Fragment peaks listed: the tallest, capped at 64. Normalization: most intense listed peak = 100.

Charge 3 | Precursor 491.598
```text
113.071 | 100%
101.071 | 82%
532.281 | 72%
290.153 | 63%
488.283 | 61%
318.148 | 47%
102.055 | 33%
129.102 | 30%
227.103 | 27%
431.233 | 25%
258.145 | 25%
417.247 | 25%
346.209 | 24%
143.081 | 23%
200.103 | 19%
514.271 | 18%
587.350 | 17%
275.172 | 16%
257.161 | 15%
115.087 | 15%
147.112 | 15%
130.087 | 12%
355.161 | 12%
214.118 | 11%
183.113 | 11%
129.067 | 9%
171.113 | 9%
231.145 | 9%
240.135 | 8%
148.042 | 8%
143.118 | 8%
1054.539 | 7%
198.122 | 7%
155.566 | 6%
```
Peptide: (cam)-M(ox)ILTPEQVAAAQK (confidence 0.70)
Observed mass: 1471.772 Da
Assigned peaks: 101.071 is immonium Q; 532.281 is b4; 290.153 is a2; 488.283 is y5; 318.148 is b2; 102.055 is immonium E; 129.102 is y1-H2O; 227.103 is internal PE; 431.233 is b3; 258.145 is y2-NH3; 417.247 is y4; 346.209 is y3; 143.081 is internal AA; 200.103 is internal AQ; 514.271 is b4-H2O; 587.350 is y6; 275.172 is y2; 257.161 is y2-H2O; 115.087 is internal AA-CO; 147.112 is y1; 130.087 is y1-NH3; 355.161 is internal PEQ; 214.118 is internal AAA; 171.113 is internal VA; 143.118 is internal VA-CO

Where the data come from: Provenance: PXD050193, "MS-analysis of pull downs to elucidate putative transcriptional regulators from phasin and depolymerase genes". Sample species: Cupriavidus necator H16. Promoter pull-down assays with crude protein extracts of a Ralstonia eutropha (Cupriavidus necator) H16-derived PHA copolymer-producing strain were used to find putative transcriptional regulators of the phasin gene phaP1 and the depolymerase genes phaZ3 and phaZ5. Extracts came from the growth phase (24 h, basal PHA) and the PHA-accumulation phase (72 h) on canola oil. Recorded for this sample: strain: Re2058/pCB113 (derived from H16); material: promoter pull-down eluate from crude protein extract; medium: mineral salts medium with canola oil and urea; treatment: promoter DNA pull-down. The proteins had been digested by trypsin. The instrument was Q Exactive HF. Peaks come from MaxQuant's processed lists, in which most multiply charged fragments are given as 1+.